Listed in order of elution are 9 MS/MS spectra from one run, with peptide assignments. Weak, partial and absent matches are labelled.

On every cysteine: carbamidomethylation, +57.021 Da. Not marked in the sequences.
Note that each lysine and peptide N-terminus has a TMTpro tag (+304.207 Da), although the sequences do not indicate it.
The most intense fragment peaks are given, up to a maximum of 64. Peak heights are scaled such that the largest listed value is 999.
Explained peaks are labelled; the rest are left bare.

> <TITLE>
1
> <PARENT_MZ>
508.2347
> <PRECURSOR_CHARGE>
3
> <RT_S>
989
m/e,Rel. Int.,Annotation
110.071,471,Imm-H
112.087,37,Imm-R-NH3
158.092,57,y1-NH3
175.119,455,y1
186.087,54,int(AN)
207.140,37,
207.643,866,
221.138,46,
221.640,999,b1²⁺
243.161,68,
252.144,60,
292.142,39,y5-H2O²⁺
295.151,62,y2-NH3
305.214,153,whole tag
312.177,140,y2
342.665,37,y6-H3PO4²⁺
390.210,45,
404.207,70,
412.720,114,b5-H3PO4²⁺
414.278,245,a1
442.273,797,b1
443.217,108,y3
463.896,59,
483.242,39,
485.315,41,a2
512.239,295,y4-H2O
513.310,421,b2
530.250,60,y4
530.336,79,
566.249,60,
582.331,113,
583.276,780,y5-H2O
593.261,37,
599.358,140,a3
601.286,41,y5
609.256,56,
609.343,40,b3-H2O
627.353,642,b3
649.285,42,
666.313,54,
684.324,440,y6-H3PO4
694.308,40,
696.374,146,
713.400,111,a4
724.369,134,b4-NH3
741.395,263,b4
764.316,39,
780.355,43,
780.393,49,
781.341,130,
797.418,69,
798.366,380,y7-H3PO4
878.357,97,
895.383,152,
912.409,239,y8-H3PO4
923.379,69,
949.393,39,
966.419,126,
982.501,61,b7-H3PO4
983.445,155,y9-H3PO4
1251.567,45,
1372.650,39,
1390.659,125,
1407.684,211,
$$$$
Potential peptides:
* HANNT(+79.97)ASMHR (0.65)
* HANNTAS(+79.97)MHR (0.30)
These differ only in where the modification sits.
Neutral mass: 1521.682 Da

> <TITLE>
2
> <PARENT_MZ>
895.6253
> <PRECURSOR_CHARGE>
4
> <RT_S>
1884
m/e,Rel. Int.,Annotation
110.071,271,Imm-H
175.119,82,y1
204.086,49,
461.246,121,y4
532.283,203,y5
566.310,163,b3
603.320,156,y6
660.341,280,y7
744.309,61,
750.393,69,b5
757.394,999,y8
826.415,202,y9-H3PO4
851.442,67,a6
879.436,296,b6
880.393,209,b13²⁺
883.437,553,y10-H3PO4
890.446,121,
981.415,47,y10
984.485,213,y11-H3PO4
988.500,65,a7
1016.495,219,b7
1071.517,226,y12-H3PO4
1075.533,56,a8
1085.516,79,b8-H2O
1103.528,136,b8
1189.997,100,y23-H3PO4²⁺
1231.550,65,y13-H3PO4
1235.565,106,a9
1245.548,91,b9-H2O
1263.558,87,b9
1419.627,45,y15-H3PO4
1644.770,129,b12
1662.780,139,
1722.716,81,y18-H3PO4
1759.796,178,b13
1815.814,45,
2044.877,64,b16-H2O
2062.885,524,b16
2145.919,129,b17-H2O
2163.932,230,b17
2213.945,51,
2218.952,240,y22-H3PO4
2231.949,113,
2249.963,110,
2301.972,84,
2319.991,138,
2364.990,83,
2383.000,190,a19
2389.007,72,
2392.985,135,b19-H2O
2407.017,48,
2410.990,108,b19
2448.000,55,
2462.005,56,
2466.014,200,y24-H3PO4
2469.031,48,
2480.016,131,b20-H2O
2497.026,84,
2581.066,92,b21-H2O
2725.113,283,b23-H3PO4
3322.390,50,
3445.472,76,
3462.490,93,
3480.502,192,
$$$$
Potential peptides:
* SSSPSEHSCPQRDGMDTSCSTGS(+79.97)PGAATANR (0.99)
Explained intensity: 82%
Neutral mass: 3578.472 Da

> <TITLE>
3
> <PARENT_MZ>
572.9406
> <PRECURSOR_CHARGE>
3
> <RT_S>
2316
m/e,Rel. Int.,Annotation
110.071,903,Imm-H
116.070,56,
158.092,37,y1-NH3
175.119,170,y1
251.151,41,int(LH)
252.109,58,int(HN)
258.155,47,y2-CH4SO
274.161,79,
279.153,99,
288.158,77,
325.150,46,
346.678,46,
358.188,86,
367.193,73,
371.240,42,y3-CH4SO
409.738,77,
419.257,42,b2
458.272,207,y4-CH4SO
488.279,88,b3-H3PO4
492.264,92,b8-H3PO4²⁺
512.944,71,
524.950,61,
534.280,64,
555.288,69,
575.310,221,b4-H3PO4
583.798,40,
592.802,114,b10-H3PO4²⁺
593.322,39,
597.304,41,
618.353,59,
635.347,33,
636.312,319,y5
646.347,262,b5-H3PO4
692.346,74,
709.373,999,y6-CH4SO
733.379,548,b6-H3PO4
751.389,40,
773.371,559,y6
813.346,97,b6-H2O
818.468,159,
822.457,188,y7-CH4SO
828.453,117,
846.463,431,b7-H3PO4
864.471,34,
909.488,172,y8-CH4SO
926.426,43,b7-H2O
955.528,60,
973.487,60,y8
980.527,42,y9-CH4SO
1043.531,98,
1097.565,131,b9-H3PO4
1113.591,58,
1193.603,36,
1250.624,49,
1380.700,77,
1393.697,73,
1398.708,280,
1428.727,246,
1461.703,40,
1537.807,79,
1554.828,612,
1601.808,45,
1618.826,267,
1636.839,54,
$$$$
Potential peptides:
* GGS(+79.97)SASLHNSLM(+15.99)R (0.70)
* GGSS(+79.97)ASLHNSLM(+15.99)R (0.30)
These differ only in where the modification sits.
Neutral mass: 1715.800 Da

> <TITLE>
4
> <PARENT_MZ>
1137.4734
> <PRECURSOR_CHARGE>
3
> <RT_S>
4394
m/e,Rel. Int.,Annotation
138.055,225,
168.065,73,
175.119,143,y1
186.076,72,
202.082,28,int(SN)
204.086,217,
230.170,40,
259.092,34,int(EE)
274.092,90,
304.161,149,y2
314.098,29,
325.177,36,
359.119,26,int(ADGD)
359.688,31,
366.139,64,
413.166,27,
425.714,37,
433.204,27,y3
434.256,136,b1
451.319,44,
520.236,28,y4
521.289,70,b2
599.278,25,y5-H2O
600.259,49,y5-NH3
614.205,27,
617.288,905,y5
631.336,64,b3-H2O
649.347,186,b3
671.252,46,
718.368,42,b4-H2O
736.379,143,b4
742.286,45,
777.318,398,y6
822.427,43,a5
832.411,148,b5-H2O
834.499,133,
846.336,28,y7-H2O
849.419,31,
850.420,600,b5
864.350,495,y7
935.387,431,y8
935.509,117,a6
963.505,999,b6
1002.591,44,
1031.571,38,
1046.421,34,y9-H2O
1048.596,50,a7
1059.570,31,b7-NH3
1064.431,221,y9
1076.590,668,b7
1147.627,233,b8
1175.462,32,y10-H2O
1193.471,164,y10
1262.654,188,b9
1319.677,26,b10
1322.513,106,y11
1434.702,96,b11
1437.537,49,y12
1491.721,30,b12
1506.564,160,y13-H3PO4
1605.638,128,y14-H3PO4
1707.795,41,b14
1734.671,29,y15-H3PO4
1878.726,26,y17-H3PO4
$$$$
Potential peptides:
* ESQSNLIADGDGSEVS(+79.97)DEEEASCPSEER (0.99)
Explained intensity: 85%
Neutral mass: 3409.398 Da

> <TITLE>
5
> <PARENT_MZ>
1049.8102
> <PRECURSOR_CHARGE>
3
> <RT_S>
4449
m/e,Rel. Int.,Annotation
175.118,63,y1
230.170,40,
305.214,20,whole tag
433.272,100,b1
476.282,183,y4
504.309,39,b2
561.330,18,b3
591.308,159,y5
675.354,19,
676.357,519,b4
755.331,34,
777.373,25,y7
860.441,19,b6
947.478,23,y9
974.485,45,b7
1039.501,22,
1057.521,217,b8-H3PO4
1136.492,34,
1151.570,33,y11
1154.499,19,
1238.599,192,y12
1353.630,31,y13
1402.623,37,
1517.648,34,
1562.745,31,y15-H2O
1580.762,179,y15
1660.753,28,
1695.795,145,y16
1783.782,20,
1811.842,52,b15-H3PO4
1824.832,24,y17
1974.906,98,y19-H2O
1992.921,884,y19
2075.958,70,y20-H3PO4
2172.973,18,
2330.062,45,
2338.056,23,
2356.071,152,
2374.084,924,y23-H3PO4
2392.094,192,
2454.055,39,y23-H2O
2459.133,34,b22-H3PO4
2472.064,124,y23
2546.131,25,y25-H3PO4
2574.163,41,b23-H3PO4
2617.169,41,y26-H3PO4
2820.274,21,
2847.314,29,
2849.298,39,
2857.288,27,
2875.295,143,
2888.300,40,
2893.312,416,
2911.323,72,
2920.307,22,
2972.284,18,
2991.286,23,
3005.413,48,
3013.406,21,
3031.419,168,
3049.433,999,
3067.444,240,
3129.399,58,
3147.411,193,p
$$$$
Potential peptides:
* QAGDPSNT(+79.97)PAEDRADSGFVAADDTLSR (0.99)
Explained intensity: 60%
Neutral mass: 3146.409 Da

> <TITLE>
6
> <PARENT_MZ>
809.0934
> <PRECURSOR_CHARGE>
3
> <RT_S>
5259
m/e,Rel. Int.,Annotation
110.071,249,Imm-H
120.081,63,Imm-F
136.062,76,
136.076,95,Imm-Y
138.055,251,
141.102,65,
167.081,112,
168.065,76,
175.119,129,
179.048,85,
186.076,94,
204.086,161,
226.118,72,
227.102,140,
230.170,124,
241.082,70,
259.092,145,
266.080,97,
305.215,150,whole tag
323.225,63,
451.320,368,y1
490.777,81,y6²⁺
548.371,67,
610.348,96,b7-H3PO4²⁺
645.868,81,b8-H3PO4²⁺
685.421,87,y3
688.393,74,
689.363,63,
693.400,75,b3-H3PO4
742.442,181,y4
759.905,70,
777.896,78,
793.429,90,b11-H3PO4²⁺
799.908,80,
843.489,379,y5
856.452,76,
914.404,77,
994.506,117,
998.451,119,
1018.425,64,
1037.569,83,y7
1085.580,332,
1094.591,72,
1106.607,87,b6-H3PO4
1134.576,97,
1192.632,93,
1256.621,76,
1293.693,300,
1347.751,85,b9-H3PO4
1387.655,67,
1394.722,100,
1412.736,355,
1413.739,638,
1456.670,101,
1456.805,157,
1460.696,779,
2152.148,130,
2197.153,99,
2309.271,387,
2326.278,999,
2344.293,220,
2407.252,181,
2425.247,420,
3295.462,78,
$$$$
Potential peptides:
* RYS(+79.97)WVQLAGHTGSFK (0.99)
Explained intensity: 21%
Neutral mass: 2424.258 Da

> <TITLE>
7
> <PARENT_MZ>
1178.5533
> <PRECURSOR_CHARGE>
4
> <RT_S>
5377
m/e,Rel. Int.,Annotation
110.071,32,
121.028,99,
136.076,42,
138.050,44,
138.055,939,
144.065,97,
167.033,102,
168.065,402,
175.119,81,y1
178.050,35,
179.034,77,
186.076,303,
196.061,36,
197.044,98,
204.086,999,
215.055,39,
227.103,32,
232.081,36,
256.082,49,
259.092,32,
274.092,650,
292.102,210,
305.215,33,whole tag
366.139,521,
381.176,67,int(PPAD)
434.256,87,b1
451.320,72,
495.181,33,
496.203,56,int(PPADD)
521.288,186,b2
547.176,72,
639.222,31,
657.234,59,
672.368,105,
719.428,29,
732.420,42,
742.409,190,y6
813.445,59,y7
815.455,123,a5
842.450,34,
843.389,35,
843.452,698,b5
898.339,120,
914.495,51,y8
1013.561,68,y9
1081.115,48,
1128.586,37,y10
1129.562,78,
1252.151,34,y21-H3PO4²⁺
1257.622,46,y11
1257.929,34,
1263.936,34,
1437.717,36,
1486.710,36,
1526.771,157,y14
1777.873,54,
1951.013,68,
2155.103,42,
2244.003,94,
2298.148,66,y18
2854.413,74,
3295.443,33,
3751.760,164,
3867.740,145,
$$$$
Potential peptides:
* ESPPQPPADDGSEEPGSETSDAKST(+79.97)PTAEDVTAPLVEER (0.45)
* ESPPQPPADDGSEEPGSETSDAKS(+79.97)TPTAEDVTAPLVEER (0.25)
* ESPPQPPADDGSEEPGSETS(+79.97)DAKSTPTAEDVTAPLVEER (0.10)
These differ only in where the modification sits.
Neutral mass: 4710.184 Da

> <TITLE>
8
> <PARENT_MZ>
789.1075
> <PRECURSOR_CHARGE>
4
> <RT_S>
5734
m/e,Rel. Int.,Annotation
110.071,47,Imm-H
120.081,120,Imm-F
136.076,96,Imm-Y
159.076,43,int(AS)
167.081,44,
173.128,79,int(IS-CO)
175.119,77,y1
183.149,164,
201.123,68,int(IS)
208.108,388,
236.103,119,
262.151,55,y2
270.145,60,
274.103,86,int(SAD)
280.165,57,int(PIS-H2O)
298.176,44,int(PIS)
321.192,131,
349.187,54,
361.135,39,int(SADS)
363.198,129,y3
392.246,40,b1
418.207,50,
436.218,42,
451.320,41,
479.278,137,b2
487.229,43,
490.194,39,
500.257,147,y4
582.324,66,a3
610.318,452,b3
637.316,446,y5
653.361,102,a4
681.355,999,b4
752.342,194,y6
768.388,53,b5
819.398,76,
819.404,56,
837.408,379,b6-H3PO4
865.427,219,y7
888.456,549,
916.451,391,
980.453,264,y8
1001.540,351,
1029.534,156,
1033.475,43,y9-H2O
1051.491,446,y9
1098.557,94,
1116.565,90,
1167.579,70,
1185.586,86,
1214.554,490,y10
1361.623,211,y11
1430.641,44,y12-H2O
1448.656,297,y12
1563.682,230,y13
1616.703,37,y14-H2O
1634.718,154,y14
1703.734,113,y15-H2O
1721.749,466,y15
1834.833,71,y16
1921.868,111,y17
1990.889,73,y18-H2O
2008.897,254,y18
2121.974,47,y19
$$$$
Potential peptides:
* SSMASS(+79.97)PISSISADSFYADIDHHTSR (0.98)
Explained intensity: 71%
Neutral mass: 3152.401 Da

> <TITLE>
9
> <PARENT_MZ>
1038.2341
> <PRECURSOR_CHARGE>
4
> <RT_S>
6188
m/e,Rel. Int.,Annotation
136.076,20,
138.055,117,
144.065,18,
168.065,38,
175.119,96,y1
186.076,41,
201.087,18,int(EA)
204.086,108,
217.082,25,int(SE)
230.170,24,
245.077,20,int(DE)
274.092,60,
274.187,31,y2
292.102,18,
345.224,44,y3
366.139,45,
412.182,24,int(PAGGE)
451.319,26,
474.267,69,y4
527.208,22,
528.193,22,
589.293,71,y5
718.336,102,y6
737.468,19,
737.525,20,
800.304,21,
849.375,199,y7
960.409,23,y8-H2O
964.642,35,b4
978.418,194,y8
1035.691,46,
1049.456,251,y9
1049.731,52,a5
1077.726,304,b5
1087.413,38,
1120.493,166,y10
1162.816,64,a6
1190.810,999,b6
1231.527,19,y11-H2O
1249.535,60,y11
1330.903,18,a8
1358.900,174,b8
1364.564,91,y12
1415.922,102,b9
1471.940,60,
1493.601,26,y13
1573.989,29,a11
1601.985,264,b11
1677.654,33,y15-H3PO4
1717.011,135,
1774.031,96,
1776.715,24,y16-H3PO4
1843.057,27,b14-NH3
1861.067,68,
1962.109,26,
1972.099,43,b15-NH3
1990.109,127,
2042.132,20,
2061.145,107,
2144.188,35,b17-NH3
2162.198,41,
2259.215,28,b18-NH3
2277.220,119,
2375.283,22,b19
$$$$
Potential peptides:
* KLGGLLPAGGENGSEATDVS(+79.97)DEDEAAEMEDEAVR (0.90)
* KLGGLLPAGGENGS(+79.97)EATDVSDEDEAAEMEDEAVR (0.05)
These differ only in where the modification sits.
Explained intensity: 72%
Neutral mass: 4148.907 Da

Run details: Sample: Rattus norvegicus. Conditions of this sample: material: hippocampus; time: young adult (8 weeks old at start); extract: phosphopeptide enrichment; tmt mix: ethanol gavage and water gavage rats; fraction: 3. Proteins were digested with trypsin. What were the spectra measured on? Q Exactive HF.